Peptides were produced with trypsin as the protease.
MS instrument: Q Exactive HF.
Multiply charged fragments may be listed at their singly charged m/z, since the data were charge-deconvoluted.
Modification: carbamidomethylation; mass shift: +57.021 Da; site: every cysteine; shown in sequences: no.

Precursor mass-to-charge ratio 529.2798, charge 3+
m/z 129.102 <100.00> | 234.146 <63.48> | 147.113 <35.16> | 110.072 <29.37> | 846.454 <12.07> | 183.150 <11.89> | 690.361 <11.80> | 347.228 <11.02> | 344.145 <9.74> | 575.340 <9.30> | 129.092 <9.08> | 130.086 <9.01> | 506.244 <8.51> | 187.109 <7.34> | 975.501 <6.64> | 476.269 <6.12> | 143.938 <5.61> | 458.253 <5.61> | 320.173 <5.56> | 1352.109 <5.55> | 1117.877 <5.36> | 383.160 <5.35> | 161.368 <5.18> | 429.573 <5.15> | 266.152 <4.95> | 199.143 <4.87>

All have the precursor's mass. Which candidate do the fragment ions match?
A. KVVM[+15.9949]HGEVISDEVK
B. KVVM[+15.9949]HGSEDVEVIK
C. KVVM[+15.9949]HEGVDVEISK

Candidate C. Count of matched b and y ions: 3 for A, 2 for B and 9 for C.

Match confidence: firm
Interpreted peaks: 147.113 y1 | 234.146 y2 | 347.228 y3 | 476.269 y4 | 575.340 y5 | 690.361 y6 | 846.454 y8 | 975.501 y9 | 506.244 b9++ | 129.102 y1-H2O | 130.086 y1-NH3 | 458.253 y4-H2O | 199.143 int. VV | 344.145 int. DVE | 110.072 immonium H